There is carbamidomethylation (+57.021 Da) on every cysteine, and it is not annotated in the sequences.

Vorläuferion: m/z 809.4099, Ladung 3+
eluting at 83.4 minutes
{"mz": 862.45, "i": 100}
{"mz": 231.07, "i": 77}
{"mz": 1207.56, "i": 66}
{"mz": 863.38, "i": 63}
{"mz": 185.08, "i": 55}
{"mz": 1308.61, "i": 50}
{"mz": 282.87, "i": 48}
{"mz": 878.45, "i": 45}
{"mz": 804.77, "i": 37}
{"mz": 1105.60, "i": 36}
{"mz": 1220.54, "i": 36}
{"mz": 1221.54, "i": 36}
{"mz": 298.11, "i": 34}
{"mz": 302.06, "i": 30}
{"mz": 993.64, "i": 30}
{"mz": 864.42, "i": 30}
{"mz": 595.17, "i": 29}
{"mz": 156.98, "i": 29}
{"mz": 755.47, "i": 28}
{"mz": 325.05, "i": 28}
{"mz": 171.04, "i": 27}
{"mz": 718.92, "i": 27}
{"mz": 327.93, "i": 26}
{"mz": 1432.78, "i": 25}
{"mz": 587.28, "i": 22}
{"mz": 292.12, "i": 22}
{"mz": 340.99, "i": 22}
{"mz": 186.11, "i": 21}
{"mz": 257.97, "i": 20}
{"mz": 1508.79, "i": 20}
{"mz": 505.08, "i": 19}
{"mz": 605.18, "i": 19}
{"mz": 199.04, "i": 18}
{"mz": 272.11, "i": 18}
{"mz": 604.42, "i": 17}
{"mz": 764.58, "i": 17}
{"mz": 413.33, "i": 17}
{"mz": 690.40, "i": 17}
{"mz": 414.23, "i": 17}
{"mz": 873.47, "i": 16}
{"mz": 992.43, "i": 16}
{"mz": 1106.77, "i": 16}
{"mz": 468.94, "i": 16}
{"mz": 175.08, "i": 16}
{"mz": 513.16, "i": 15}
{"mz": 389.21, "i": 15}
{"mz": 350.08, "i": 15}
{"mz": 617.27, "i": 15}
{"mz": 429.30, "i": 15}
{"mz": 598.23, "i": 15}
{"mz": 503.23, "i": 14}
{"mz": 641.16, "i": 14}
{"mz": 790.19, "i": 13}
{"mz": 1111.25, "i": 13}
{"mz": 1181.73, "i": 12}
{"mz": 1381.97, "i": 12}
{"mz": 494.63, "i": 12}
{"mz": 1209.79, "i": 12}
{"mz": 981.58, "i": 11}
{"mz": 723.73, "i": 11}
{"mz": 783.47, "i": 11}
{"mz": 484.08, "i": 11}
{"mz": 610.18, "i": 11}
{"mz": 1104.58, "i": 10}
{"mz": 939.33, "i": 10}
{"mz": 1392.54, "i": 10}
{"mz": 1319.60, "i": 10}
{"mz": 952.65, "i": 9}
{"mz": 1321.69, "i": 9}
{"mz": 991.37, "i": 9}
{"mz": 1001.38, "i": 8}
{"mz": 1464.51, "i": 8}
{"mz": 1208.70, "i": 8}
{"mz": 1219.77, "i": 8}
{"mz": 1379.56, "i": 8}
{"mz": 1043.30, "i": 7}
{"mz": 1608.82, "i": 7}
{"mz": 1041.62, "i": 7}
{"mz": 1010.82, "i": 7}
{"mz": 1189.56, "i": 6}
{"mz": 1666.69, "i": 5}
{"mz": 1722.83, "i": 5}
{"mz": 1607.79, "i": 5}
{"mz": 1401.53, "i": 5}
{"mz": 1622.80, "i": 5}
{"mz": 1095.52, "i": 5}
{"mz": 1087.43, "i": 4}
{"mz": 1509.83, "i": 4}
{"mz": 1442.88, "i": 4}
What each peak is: {"y1-H2O": 156.98, "y1": 175.08, "b2": 231.07, "b3": 302.06, "y4": 513.16, "y11^2+": 604.42, "y13^2+": 690.40, "y15^2+": 804.77, "y8": 878.45, "y9-H2O": 991.37, "y9-NH3": 992.43, "y11-H2O": 1189.56, "y11": 1207.56, "y11 M+1": 1208.70, "b12": 1219.77, "y12": 1308.61, "y13": 1379.56, "y14": 1508.79, "y14 M+1": 1509.83, "y15": 1607.79}
Best candidate: TEAISGFLVEATPTMGGHNPIQR (99%)
Formula: C105H168N30O34S
Monoisotopic mass: 2425.2060 Da
Mass error: +0.8 ppm
Matched intensity: 27%
Bond coverage: 10 of 22
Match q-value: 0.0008
From protein: Fibronectin (fn1a, B0S602)
Position in protein: 1930-1952
Taxon: Danio rerio
Stretches of unproven order: T1-E2, I4-L8, P13-M15, G16-N19, P20-Q22

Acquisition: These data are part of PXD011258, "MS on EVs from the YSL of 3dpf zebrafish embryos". The sample was sourced from Danio rerio. Proteins were proteolysed with trypsin. MS instrument: LTQ Orbitrap | fragmentation: HCD. MS2 resolution: low (0.5 m/z tolerance).